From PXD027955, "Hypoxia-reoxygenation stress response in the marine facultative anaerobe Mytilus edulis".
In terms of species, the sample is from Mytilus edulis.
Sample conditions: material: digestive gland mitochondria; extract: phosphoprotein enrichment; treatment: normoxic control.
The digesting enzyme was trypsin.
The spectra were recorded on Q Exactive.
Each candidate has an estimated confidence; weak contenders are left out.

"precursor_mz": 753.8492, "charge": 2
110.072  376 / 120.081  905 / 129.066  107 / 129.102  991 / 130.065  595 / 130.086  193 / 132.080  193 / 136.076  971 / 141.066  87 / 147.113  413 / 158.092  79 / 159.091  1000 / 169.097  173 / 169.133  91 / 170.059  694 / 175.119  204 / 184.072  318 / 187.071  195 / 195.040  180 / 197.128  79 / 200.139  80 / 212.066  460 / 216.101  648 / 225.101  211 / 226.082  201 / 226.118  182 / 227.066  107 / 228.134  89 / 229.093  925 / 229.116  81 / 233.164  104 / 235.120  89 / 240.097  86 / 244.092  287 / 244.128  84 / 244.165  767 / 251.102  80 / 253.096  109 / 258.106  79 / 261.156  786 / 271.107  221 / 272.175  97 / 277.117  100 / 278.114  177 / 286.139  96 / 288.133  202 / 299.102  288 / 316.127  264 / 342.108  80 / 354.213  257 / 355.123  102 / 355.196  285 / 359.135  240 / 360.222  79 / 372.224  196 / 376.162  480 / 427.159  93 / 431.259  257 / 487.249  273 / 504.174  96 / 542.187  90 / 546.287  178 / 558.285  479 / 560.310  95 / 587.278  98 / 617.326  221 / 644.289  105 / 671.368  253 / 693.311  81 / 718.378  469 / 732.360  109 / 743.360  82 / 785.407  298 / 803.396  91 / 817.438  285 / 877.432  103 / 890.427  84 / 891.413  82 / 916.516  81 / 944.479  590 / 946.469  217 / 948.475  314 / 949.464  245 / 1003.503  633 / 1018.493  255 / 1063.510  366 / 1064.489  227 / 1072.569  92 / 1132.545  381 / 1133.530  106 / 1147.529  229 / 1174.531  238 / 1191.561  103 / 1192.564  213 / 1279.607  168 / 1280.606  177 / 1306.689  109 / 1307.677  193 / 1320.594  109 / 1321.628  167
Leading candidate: WEQDYNLADQPK (prob. 99%)
Modifications: none; Formula: C67H95N17O23; Calculated monoisotopic mass: 1505.6787 Da; Error: +3.4 ppm; Share of listed intensity explained: 32%; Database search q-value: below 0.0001; Organism: Mytilus edulis; Observed mass: 1505.684 Da
What each peak is:
147.113 y1
244.165 y2
372.224 y3
487.249 y4
558.285 y5
671.368 y6
785.407 y7
948.475 y8
1063.510 y9
1191.561 y10
1320.594 y11
316.127 b2
129.102 y1-H2O
130.086 y1-NH3
354.213 y3-H2O
355.196 y3-NH3
1174.531 y10-NH3
587.278 y10-H2O++
427.159 b3-NH3
542.187 b4-NH3
288.133 a2
136.076 imm Y
159.091 imm W